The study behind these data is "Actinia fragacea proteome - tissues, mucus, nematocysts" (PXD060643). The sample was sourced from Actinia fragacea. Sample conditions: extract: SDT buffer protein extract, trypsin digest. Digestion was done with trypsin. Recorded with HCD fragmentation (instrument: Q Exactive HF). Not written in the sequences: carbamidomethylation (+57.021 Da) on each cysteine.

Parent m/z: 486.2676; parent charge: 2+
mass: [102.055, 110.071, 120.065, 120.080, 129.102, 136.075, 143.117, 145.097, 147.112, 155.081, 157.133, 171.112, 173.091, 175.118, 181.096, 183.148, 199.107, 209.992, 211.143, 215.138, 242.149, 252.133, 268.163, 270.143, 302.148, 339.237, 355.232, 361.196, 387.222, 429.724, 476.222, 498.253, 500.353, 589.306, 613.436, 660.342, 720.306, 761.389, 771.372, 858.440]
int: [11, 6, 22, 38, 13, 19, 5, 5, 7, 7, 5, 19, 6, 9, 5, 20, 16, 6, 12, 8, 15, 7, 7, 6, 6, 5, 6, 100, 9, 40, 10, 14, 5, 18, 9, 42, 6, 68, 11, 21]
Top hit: LPTALDWR
Reliability: 0.99
PTMs: none
Molecular formula: C45H70N12O12
Residues the ladder does not order: none
Fragment annotation: internal-TA-CO = 145.097; internal-TA-H2O = 155.081; internal-PT-CO = 171.112; internal-TA = 173.091; y1 = 175.118; internal-PT-H2O = 181.096; a2 = 183.148; internal-PT = 199.107; b2 = 211.143; internal-PTA-H2O = 252.133; internal-PTA = 270.143; y2 = 361.196; y7 2+ = 429.724; y3 = 476.222; internal-PTALD = 498.253; y4 = 589.306; y5 = 660.342; y6 = 761.389; y7 = 858.440